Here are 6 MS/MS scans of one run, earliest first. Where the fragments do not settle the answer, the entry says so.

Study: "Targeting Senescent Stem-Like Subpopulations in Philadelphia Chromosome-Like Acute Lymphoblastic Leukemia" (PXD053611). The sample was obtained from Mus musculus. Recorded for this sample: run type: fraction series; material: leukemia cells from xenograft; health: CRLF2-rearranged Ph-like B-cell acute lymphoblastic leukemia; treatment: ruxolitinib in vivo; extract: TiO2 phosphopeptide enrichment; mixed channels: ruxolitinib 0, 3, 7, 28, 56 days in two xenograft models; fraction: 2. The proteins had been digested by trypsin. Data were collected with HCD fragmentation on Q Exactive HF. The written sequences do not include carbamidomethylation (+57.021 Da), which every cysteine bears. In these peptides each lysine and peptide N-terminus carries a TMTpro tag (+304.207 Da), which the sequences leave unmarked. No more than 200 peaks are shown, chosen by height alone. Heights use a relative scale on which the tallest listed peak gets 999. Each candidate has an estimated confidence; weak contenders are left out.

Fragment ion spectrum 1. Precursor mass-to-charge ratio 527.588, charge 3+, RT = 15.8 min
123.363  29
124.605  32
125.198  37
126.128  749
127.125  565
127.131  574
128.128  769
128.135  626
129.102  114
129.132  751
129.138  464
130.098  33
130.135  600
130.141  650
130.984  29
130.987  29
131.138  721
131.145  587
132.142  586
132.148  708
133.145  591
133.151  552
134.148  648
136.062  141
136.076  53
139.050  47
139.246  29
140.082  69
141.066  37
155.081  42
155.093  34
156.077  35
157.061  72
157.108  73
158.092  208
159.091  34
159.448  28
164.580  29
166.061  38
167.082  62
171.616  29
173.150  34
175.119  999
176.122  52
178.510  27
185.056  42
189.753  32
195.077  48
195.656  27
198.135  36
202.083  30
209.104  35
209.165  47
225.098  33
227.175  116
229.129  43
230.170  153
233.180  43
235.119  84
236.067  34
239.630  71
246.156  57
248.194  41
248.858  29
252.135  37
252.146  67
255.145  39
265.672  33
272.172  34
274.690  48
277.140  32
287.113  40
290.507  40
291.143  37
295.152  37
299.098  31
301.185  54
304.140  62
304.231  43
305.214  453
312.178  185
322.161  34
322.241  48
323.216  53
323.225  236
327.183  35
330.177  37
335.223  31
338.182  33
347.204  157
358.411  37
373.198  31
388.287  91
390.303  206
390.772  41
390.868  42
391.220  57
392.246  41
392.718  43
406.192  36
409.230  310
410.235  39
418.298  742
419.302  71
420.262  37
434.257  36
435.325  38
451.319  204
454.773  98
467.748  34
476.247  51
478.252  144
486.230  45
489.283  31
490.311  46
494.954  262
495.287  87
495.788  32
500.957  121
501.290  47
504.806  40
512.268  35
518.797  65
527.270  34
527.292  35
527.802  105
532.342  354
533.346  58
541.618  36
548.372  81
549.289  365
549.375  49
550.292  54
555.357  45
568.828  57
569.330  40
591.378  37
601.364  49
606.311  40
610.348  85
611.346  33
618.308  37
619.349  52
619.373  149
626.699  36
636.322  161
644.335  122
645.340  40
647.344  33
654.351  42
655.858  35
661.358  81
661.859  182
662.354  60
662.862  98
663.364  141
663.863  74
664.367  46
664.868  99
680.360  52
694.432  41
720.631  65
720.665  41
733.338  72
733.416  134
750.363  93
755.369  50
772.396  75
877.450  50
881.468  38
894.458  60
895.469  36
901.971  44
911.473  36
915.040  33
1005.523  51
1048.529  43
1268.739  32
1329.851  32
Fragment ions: tag reporter = 126.128, tag reporter = 127.125, tag reporter = 127.131, tag reporter = 128.128, tag reporter = 128.135, tag reporter = 129.132, tag reporter = 129.138, tag reporter = 130.135, tag reporter = 130.141, tag reporter = 131.138, tag reporter = 131.145, tag reporter = 132.142, tag reporter = 132.148, tag reporter = 133.145, tag reporter = 133.151, tag reporter = 134.148, y1-H2O = 157.108, y1-NH3 = 158.092, y1 = 175.119, y1 13C = 176.122, internal NS = 202.083, internal PH = 235.119, y4-H3PO4(2+) = 239.630, y2-NH3 = 295.152, tag ion = 305.214, y2 = 312.178, a1 = 390.303, y3-H2O = 391.220, y3 = 409.230, y3 13C = 410.235, b1 = 418.298, b1 13C = 419.302, y4-H3PO4 = 478.252, b2 = 532.342, b2 13C = 533.346, y5-H3PO4 = 549.289, y5-H3PO4 13C = 550.292, a3 = 591.378, b3-H2O = 601.364, b3 = 619.373, y6-H3PO4 = 636.322, b4 = 733.416, y7-H3PO4 = 750.363, b7 = 1005.523
Leading candidate: LNSNNSAS[Phospho]PHR, probability 99%
Source protein: E3 SUMO-protein ligase RanBP2 (Ranbp2, Q9ERU9); Neutral mass: 1579.742 Da

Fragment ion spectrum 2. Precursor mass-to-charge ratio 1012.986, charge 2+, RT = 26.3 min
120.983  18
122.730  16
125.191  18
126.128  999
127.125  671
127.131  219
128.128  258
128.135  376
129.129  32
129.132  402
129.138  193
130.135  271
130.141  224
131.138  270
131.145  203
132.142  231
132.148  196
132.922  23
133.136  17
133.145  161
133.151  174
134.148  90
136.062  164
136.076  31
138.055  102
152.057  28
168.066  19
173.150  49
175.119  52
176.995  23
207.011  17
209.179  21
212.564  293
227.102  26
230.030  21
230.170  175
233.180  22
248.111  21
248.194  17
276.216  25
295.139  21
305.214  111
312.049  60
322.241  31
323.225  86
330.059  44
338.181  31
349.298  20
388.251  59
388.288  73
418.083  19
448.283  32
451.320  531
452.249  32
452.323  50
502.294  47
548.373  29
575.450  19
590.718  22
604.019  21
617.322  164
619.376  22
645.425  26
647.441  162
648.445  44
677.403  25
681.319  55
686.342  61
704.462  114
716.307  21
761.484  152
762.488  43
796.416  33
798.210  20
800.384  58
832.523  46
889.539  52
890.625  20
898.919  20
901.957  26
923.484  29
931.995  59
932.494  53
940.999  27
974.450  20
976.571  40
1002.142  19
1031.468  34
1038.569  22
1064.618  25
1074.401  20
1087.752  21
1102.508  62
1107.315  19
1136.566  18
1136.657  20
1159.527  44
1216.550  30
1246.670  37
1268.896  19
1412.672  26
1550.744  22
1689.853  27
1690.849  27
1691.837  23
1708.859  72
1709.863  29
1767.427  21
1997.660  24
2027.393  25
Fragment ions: tag reporter = 126.128, tag reporter = 127.125, tag reporter = 127.131, tag reporter = 128.128, tag reporter = 128.135, tag reporter = 129.129, tag reporter = 129.132, tag reporter = 129.138, tag reporter = 130.135, tag reporter = 130.141, tag reporter = 131.138, tag reporter = 131.145, tag reporter = 132.142, tag reporter = 132.148, tag reporter = 133.136, tag reporter = 133.145, tag reporter = 133.151, tag reporter = 134.148, tag ion = 305.214, y1 = 451.320, b1 = 452.249, y1 13C = 452.323, b2-CH4SO = 502.294, b3-CH4SO = 617.322, y3 = 647.441, y3 13C = 648.445, b3 = 681.319, y4 = 704.462, y5 = 761.484, y5 13C = 762.488, y6 = 832.523, y7 = 889.539, y8 = 976.571, y11-H3PO4 = 1246.670
Leading candidate: M[Oxidation]NDS[Phospho]NSSGAGGPVK, probability 55% or M[Oxidation]NDSNS[Phospho]SGAGGPVK, probability 40%
Source protein: Ras-related protein Rab-8B (Rab8b, P61028); Neutral mass: 2023.957 Da

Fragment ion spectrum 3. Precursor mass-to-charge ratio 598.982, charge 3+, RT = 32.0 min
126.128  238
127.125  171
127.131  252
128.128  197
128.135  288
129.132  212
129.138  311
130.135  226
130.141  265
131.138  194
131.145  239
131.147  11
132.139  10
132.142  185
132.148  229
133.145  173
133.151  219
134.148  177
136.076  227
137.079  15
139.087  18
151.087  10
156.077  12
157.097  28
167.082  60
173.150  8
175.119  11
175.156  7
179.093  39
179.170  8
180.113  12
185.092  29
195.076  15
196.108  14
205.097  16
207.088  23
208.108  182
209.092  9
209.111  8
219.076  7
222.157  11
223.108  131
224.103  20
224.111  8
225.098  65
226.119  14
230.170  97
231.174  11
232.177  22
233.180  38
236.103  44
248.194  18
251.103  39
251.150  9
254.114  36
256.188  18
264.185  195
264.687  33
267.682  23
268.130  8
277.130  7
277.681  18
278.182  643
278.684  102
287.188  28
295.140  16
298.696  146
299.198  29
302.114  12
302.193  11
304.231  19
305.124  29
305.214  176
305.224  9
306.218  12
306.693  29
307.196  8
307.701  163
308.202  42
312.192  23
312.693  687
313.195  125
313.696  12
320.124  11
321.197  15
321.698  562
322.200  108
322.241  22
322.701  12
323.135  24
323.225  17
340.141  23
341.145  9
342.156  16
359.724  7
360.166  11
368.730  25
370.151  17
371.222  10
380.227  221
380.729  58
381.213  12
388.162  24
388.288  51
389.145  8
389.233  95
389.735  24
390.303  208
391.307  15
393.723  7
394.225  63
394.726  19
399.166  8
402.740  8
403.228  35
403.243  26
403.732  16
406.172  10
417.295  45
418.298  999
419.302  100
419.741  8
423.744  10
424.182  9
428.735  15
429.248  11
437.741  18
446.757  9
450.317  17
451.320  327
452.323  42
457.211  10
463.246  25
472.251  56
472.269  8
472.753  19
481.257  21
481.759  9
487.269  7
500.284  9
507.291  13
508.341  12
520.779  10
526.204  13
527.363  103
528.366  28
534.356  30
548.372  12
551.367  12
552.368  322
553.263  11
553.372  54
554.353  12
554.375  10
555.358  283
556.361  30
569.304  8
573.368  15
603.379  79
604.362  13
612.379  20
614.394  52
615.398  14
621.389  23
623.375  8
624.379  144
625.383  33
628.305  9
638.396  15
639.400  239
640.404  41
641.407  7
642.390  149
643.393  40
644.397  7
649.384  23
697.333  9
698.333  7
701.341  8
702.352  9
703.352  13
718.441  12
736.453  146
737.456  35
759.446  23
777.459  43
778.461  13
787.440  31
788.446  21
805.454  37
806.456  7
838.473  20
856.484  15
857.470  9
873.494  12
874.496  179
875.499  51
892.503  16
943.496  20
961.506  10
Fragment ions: tag reporter = 126.128, tag reporter = 127.125, tag reporter = 127.131, tag reporter = 128.128, tag reporter = 128.135, tag reporter = 129.132, tag reporter = 129.138, tag reporter = 130.135, tag reporter = 130.141, tag reporter = 131.138, tag reporter = 131.145, tag reporter = 131.147, tag reporter = 132.139, tag reporter = 132.142, tag reporter = 132.148, tag reporter = 133.145, tag reporter = 133.151, tag reporter = 134.148, imm(Y) = 136.076, imm(Y) 13C = 137.079, internal SP-CO = 157.097, internal SP-H2O = 167.082, internal SP = 185.092, internal HS-H2O = 207.088, internal SY-CO = 223.108, internal SY-CO 13C = 224.111, internal HS = 225.098, internal SY = 251.103, y2-H2O(2+) = 267.682, b2(2+) = 278.182, b2(2+) 13C = 278.684, tag ion = 305.214, tag ion 13C = 306.218, b3-H2O(2+) = 312.693, b3-H2O(2+) 13C = 313.195, b3-H2O(2+) 13C2 = 313.696, b3(2+) = 321.698, b3(2+) 13C = 322.200, b3(2+) 13C2 = 322.701, y4-H2O(2+) = 359.724, y4(2+) = 368.730, internal HSY-H2O = 370.151, internal HSY = 388.162, a1 = 390.303, a1 13C = 391.307, b4-H2O(2+) = 394.225, b4-H2O(2+) 13C = 394.726, b4(2+) = 403.228, y5-H2O(2+) = 403.243, b4(2+) 13C = 403.732, b1 = 418.298, b1 13C = 419.302, b5-H3PO4(2+) = 437.741, y6-H3PO4(2+) = 446.757, y1 = 451.320, y1 13C = 452.323, b6-H3PO4(2+) = 481.257, b6-H3PO4(2+) 13C = 481.759, a2 = 527.363, a2 13C = 528.366, y2-H2O = 534.356, y2 = 552.368, y2 13C = 553.372, y2 13C2 = 554.375, b2 = 555.358, b2 13C = 556.361, a3 = 614.394, a3 13C = 615.398, y3-H2O = 621.389, b3-H2O = 624.379, b3-H2O 13C = 625.383, y3 = 639.400, y3 13C = 640.404, y3 13C2 = 641.407, b3 = 642.390, b3 13C = 643.393, b3 13C2 = 644.397, y4-H2O = 718.441, y4 = 736.453, y4 13C = 737.456, a4 = 777.459, a4 13C = 778.461, b4-H2O = 787.440, b4-H2O 13C = 788.446, b4 = 805.454, b4 13C = 806.456, y6-H3PO4 = 892.503, b6-H3PO4 = 961.506
Leading candidate: LHSYS[Phospho]SPSTK, probability 65% or LHSYSS[Phospho]PSTK, probability 30%
Source protein: RNA-binding protein 15 (Rbm15, Q0VBL3); Neutral mass: 1793.924 Da

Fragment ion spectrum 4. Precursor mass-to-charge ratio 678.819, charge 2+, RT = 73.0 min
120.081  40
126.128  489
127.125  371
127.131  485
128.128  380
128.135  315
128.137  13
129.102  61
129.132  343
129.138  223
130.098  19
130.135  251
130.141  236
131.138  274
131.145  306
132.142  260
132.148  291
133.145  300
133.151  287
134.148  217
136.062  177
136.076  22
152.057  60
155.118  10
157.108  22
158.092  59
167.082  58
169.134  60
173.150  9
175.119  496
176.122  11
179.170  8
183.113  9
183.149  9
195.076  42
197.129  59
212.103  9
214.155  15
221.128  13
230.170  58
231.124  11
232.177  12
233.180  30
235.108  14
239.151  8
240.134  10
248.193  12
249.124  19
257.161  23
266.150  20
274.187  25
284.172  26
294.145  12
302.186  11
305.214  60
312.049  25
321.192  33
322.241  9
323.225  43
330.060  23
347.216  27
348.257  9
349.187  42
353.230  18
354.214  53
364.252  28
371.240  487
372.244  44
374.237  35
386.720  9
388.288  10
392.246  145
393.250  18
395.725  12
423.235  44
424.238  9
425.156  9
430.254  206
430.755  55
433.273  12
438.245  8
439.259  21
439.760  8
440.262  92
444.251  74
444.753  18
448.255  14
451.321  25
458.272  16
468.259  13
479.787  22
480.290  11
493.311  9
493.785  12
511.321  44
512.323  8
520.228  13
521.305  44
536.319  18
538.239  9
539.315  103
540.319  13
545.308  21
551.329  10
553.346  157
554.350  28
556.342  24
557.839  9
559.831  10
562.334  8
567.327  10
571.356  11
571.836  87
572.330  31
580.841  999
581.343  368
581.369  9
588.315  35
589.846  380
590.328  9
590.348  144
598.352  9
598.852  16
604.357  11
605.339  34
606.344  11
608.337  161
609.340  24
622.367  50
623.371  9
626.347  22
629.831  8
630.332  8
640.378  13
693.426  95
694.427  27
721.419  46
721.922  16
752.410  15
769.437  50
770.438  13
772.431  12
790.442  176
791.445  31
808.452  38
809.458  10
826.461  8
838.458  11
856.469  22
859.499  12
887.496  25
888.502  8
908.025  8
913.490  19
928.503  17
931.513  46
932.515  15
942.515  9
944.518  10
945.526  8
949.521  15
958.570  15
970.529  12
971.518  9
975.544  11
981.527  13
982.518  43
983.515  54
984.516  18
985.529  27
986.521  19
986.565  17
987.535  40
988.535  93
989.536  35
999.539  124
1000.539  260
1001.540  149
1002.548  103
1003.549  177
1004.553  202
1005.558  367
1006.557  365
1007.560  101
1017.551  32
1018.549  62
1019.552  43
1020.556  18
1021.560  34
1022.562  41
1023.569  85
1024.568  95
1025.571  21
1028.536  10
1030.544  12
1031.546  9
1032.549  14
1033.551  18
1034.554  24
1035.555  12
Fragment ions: imm(F) = 120.081, tag reporter = 126.128, tag reporter = 127.125, tag reporter = 127.131, tag reporter = 128.128, tag reporter = 128.135, tag reporter = 128.137, tag reporter = 129.132, tag reporter = 129.138, tag reporter = 130.135, tag reporter = 130.141, tag reporter = 131.138, tag reporter = 131.145, tag reporter = 132.142, tag reporter = 132.148, tag reporter = 133.145, tag reporter = 133.151, tag reporter = 134.148, y1-H2O = 157.108, y1-NH3 = 158.092, y1 = 175.119, y1 13C = 176.122, y2-NH3 = 257.161, y2 = 274.187, tag ion = 305.214, y3-H2O = 353.230, y3-NH3 = 354.214, a1 = 364.252, y3 = 371.240, y3 13C = 372.244, b1 = 392.246, b1 13C = 393.250, y4-H3PO4 = 440.262, a2 = 511.321, a2 13C = 512.323, y4-H2O = 520.228, b2-H2O = 521.305, y4 = 538.239, b2 = 539.315, b2 13C = 540.319, y5-H3PO4 = 553.346, y5-H3PO4 13C = 554.350, b3-H3PO4 = 608.337, b3-H3PO4 13C = 609.340, precursor-H3PO4(2+) = 629.831, precursor-H3PO4(2+) 13C = 630.332, b4-H3PO4 = 721.419
Leading candidate: SFS[Phospho]IS[Phospho]PVR, probability 98%
Source protein: Protein SON (Son, Q9QX47); Neutral mass: 1355.623 Da

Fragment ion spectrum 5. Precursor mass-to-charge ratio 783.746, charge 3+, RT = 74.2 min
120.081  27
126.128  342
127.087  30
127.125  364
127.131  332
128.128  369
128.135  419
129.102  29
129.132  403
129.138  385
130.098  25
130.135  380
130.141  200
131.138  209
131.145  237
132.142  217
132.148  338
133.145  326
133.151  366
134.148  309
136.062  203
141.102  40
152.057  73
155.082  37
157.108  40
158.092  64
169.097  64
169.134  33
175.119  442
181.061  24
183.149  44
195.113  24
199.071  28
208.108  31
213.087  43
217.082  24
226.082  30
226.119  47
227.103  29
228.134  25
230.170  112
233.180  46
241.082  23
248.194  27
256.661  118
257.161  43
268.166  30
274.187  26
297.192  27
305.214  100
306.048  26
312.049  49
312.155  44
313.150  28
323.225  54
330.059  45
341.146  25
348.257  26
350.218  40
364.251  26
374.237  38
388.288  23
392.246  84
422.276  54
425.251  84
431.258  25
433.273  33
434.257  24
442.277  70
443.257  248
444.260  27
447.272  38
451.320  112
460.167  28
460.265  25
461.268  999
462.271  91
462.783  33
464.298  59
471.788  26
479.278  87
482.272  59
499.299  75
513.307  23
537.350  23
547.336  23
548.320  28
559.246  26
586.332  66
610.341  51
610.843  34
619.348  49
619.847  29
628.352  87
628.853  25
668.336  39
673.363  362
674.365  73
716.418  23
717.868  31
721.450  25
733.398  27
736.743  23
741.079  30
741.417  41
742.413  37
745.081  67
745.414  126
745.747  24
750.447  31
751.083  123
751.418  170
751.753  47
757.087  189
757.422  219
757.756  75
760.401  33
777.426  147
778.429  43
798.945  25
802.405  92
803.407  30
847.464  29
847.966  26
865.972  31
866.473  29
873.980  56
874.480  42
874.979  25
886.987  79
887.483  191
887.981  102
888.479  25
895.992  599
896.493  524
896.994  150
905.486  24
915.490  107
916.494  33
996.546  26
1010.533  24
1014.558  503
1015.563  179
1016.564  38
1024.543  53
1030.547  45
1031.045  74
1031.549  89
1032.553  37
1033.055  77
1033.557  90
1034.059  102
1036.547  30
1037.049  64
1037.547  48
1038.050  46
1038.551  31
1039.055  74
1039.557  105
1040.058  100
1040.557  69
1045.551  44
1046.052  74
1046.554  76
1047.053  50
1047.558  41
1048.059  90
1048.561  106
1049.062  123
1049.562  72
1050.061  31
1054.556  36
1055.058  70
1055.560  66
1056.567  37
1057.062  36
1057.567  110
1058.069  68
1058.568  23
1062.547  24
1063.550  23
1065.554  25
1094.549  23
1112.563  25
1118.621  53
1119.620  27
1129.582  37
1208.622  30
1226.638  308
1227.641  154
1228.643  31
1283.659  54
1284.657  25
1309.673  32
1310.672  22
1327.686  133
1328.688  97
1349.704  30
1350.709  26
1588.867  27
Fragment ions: tag reporter = 126.128, internal GP-CO = 127.087, tag reporter = 127.125, tag reporter = 127.131, tag reporter = 128.128, tag reporter = 128.135, tag reporter = 129.132, tag reporter = 129.138, tag reporter = 130.135, tag reporter = 130.141, tag reporter = 131.138, tag reporter = 131.145, tag reporter = 132.142, tag reporter = 132.148, tag reporter = 133.145, tag reporter = 133.151, tag reporter = 134.148, internal PA-CO = 141.102, internal GP = 155.082, y1-H2O = 157.108, y1-NH3 = 158.092, internal PA = 169.097, y1 = 175.119, internal PP = 195.113, internal ES-H2O = 199.071, internal PD = 213.087, internal ES = 217.082, internal GPA = 226.119, internal PAV = 268.166, y2 = 274.187, tag ion = 305.214, internal PDV = 312.155, internal SGPA = 313.150, a1 = 364.251, b1 = 392.246, y4-NH3 = 425.251, y4 = 442.277, b2-H3PO4 = 461.268, b2-H3PO4 13C = 462.271, b6-H3PO4(2+) = 462.783, internal PPLR = 464.298, y5-NH3 = 482.272, y5 = 499.299, b7-H3PO4(2+) = 513.307, b2 = 559.246, y6 = 586.332, b9-H3PO4(2+) = 619.348, b9-H3PO4(2+) 13C = 619.847, b9(2+) = 668.336, y7 = 673.363, y7 13C = 674.365, b10(2+) = 717.868, y14-H2O(2+) = 733.398, precursor-H3PO4(3+) = 751.083, precursor-H3PO4(3+) 13C = 751.418, precursor-H3PO4(3+) 13C2 = 751.753, y15(2+) = 798.945, y8 = 802.405, y8 13C = 803.407, y16(2+) = 847.464, y16(2+) 13C = 847.966, y17-H2O(2+) = 886.987, y17-NH3(2+) = 887.483, y17-NH3(2+) 13C = 887.981, y17-NH3(2+) 13C2 = 888.479, y17(2+) = 895.992, y17(2+) 13C = 896.493, y17(2+) 13C2 = 896.994, b15-H3PO4(2+) = 905.486, y9 = 915.490, y9 13C = 916.494, y10-H2O = 996.546, y10 = 1014.558, y10 13C = 1015.563, y10 13C2 = 1016.564, y11-NH3 = 1112.563, y11 = 1129.582, y12-H2O = 1208.622, y12 = 1226.638, y12 13C = 1227.641, y12 13C2 = 1228.643, y13-H2O = 1309.673, y13-H2O 13C = 1310.672, y13 = 1327.686, y13 13C = 1328.688
Leading candidate: SS[Phospho]PPLRTPDVLESSGPAVR, probability 95%
Source protein: Ribosomal protein S6 kinase alpha-4 (Rps6ka4, Q9Z2B9); Neutral mass: 2348.216 Da

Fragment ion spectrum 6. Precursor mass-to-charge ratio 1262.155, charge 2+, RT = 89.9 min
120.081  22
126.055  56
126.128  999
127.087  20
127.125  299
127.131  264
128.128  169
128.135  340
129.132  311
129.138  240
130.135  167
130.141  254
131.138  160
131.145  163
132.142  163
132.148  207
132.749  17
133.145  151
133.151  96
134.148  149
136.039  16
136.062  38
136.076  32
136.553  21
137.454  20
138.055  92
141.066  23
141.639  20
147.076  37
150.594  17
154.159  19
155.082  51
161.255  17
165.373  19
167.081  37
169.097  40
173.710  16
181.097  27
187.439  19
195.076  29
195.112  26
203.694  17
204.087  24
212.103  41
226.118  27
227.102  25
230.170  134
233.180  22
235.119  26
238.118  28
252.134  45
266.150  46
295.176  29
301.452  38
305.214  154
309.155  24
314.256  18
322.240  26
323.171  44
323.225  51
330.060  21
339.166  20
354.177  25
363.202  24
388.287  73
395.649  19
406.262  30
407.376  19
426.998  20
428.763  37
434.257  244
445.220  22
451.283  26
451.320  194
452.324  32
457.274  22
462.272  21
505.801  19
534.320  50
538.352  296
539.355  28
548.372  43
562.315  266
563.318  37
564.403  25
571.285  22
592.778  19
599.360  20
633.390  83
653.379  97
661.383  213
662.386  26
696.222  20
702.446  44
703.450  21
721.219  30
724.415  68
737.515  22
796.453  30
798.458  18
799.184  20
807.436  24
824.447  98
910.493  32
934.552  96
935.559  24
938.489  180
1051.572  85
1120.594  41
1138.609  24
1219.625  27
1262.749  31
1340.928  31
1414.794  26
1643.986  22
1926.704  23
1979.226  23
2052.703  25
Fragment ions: tag reporter = 126.128, tag reporter = 127.125, tag reporter = 127.131, tag reporter = 128.128, tag reporter = 128.135, tag reporter = 129.132, tag reporter = 129.138, tag reporter = 130.135, tag reporter = 130.141, tag reporter = 131.138, tag reporter = 131.145, tag reporter = 132.142, tag reporter = 132.148, tag reporter = 133.145, tag reporter = 133.151, tag reporter = 134.148, imm(Y) = 136.076, tag ion = 305.214, a1 = 406.262, b1 = 434.257, y1 = 451.320, y1 13C = 452.324, a2 = 534.320, y2 = 538.352, y2 13C = 539.355, b2 = 562.315, b2 13C = 563.318, a3 = 633.390, y3 = 653.379, b3 = 661.383, b3 13C = 662.386, y4 = 724.415, a4 = 796.453, b4 = 824.447, a5 = 910.493, y6 = 934.552, y6 13C = 935.559, b5 = 938.489, b6 = 1051.572, b7-H2O = 1120.594, b7 = 1138.609
Leading candidate: EQVYNISINGS[Phospho]PLADSK, probability 95%
Source protein: Borealin (Cdca8, Q8BHX3); Neutral mass: 2522.295 Da